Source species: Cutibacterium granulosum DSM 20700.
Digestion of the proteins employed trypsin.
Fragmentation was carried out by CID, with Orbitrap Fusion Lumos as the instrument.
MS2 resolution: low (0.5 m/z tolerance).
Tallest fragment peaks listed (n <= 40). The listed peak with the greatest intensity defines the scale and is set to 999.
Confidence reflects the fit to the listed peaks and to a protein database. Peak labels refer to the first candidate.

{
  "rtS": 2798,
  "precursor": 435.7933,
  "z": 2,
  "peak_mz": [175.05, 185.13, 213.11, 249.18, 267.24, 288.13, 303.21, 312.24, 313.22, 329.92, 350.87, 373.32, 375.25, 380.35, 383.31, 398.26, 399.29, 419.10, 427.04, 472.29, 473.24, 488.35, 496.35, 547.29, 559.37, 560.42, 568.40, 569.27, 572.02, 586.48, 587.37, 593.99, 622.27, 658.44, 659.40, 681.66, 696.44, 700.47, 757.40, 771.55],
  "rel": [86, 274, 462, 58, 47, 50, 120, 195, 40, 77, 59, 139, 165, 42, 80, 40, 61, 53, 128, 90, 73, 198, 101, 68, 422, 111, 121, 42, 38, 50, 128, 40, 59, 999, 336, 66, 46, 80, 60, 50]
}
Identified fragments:
175.05 → y1
288.13 → y2
375.25 → y3
488.35 → y4
559.37 → y5
658.44 → y6
329.92 → y6++
771.55 → y7
213.11 → b2
312.24 → b3
383.31 → b4
496.35 → b5
696.44 → b7
185.13 → a2
427.04 → parent-H2O++
560.42 → y5 isotope
659.40 → y6 isotope
Candidates, best first: {"VLVALSIR": "firm"}
PTMs: none
Chemical formula: C40H75N11O10
Monoisotopic mass: 869.5698 Da
Precursor mass error: +2.5 ppm
Matched intensity: 71%
Cleavages seen: 7 of 7
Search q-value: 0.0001
Source protein: DNA ligase (ligA, U1GF43)
Residues: 674-681
Species: Cutibacterium granulosum
Neutral mass: 869.572 Da